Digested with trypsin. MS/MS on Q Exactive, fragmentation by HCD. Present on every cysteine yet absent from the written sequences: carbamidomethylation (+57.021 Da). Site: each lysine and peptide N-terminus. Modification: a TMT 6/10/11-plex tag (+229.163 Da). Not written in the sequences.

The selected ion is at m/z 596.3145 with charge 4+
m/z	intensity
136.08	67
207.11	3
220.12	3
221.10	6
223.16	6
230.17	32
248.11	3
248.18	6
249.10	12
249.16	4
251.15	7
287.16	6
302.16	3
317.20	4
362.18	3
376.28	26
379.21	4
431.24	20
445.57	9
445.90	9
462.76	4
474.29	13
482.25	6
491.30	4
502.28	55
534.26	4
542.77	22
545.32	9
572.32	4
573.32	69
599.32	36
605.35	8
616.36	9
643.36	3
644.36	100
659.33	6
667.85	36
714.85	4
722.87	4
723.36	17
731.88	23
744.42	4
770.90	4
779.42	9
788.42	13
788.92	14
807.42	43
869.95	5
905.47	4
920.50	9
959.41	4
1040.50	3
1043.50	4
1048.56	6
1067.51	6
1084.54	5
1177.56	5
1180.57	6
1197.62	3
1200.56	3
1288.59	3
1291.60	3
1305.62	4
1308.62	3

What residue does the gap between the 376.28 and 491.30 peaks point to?
Measured gap 115.02 versus residue mass 115.03: a match to aspartate (D).

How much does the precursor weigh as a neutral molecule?
Neutral mass: 2381.229 Da; formula: (m/z − 1.00728) × 4.

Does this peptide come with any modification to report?
Negative.

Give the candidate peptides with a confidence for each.
SNAAAYLQHLCYRNDK
Match confidence: 99%
Competing matches: none

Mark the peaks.
imm(Y) 136.08, int HL-CO 223.16, cleaved tag 230.17, int HL 251.15, b1 317.20, y6³⁺ 362.18, y1 376.28, int LQH 379.21, b2 431.24, y8³⁺ 445.57, y8³⁺ 13C 445.90, y5²⁺ 462.76, a3 474.29, y2 491.30, b3 502.28, y6-NH3²⁺ 534.26, y6²⁺ 542.77, a4 545.32, b4 573.32, y7²⁺ 599.32, y3 605.35, a5 616.36, b5 644.36, y8-NH3²⁺ 659.33, y8²⁺ 667.85, y9-H2O²⁺ 722.87, y9-NH3²⁺ 723.36, y9²⁺ 731.88, y4-NH3 744.42, a6 779.42, y10²⁺ 788.42, y10²⁺ 13C 788.92, b6 807.42, y11²⁺ 869.95, y12²⁺ 905.47, b7 920.50, b8 1048.56, y6-NH3 1067.51, y6 1084.54, y7 1197.62

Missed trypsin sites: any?
Yes; the enzyme missed 1, after R13.

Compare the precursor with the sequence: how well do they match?
The error is -1.1 ppm, given a calculated m/z of 596.3152.

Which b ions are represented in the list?
b1, b2, b3, b4, b5, b6, b7 and b8.